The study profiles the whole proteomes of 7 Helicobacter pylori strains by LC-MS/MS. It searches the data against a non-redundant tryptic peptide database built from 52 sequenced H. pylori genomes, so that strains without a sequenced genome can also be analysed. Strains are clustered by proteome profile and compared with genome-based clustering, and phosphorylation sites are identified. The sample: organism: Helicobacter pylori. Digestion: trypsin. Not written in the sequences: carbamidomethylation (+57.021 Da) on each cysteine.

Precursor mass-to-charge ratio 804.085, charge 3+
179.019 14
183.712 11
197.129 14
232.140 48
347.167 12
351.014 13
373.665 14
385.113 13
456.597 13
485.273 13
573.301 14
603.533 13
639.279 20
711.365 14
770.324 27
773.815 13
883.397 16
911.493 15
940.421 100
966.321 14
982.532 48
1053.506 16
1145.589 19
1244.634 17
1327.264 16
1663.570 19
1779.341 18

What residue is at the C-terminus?
R = arginine.

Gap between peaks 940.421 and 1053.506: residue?
The interval measures 113.085 and matches leucine or isoleucine (L/I), residue mass 113.084.

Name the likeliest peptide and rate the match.
SAIKDGEPLAYVLLGIMYEN(+0.98)GR (near certain, 99%)

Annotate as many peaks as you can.
232.140: y2
347.167: y3
573.301: b11++
639.279: y5
770.324: y6
883.397: y7
911.493: b9
940.421: y8
982.532: b10
1053.506: y9
1145.589: b11
1244.634: b12

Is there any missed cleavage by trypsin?
The count is 1, after K4.

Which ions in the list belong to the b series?
b9, b10, b11 and b12.

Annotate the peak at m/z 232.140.
m/z 232.140 is y2: the last 2 residues (GR), charge 1+.